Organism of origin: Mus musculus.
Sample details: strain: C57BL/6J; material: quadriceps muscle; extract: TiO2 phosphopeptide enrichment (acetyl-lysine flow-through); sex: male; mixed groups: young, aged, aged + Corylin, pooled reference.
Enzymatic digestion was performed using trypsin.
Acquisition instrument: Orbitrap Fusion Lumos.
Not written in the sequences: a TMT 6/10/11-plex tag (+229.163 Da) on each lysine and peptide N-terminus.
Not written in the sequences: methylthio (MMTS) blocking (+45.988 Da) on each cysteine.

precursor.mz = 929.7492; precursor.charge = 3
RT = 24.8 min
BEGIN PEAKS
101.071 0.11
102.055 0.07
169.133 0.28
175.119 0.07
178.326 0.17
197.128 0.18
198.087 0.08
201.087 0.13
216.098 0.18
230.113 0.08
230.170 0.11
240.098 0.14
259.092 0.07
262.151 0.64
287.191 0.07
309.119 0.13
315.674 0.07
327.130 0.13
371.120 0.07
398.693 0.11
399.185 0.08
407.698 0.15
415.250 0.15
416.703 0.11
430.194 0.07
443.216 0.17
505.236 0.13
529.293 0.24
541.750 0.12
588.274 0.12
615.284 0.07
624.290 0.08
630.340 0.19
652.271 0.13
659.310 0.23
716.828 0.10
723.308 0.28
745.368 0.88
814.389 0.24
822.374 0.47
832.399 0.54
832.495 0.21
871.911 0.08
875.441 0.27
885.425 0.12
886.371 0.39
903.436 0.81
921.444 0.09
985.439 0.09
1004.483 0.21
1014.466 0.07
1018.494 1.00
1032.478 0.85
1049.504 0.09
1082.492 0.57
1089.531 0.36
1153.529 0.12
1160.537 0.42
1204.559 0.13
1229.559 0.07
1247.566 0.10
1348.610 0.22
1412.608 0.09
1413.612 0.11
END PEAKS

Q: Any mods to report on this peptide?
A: Yes. Modification entry: oxidation on M20.

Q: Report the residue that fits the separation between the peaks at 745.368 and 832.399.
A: The spacing of 87.031 matches serine (S), whose residue mass is 87.032.

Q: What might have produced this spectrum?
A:
#1 GQNTDSAEQSQGSDAPVYAM(ox)QDSR, 99%

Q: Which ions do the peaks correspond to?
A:
- 101.07: immonium Q
- 102.06: immonium E
- 169.13: internal-PV-CO
- 175.12: y1
- 197.13: internal-PV
- 198.09: internal-NT-H2O
- 201.09: internal-AE
- 216.10: internal-NT
- 230.17: intact tag
- 262.15: y2
- 287.19: b1
- 415.25: b2
- 505.24: y4
- 529.29: b3
- 541.75: y9++
- 588.27: y5-CH4SO
- 630.34: b4
- 652.27: y5
- 659.31: y6-CH4SO
- 723.31: y6
- 745.37: b5
- 814.39: b6-H2O
- 822.37: y7-CH4SO
- 832.40: b6
- 875.44: a7
- 885.43: b7-H2O
- 886.37: y7
- 903.44: b7
- 921.44: y8-CH4SO
- 985.44: y8
- 1004.48: a8
- 1014.47: b8-H2O
- 1018.49: y9-CH4SO
- 1032.48: b8
- 1082.49: y9
- 1089.53: y10-CH4SO
- 1153.53: y10
- 1160.54: b9
- 1204.56: y11-CH4SO
- 1229.56: b10-H2O
- 1247.57: b10
- 1348.61: y13-CH4SO
- 1412.61: y13
- 1413.61: y13 iso1

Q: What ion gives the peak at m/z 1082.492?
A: Assignment for m/z 1082.492: y9, i.e. the last 9 residues (PVYAMQDSR), charge 1+.

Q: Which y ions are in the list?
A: y1, y2, y4, y5, y6, y7, y8, y9, y10 and y13.

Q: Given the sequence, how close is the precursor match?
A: The mass error is +0.2 ppm, as the calculated m/z is 929.7490.

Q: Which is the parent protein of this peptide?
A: Xin actin-binding repeat-containing protein 1 (Xirp1, O70373), residues 471 to 494.